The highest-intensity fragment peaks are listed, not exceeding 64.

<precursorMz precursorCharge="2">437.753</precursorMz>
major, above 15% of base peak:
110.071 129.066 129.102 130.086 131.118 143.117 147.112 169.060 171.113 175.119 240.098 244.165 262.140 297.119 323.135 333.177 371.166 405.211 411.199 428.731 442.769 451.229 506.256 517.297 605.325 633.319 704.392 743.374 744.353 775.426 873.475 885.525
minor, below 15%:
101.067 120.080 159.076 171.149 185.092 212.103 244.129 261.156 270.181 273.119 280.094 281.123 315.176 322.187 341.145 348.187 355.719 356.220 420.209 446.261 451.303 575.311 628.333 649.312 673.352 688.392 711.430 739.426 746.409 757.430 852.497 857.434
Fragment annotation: y1 +K at 147.11, y2 +N at 261.16, y3 +S at 348.19, y4 +G at 405.21, y5 +T at 506.26, y6 +V at 605.33, y7 +V at 704.39, y8 +A at 775.43, b2 +VA at 171.11, b3 +V at 270.18, y1-H2O at 129.10, y1-NH3 at 130.09, y2-NH3 at 244.13, a2 at 143.12
Putative IDs:
#1 VAVVTGSNK, probability 99%
Formula: C37H67N11O13
Monoisotopic mass: 873.4920 Da
Backbone bonds with an ion: 8 of 8
From protein: carbonyl reductase (NADPH) (g.25382, A0A1B6EX40)
Residues: 6-14

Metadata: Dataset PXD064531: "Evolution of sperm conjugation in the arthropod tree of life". The study traces how sperm conjugation evolved across arthropods and uses comparative proteomics of spermatostyles (sperm conjugate structures) from true bugs to test for molecular convergence with beetles. Spermatostyles pooled from several males were prepared in two replicate samples per species, each split into four gel slices. Proteins were subjected to digestion with trypsin. Instrument = Orbitrap Fusion Lumos.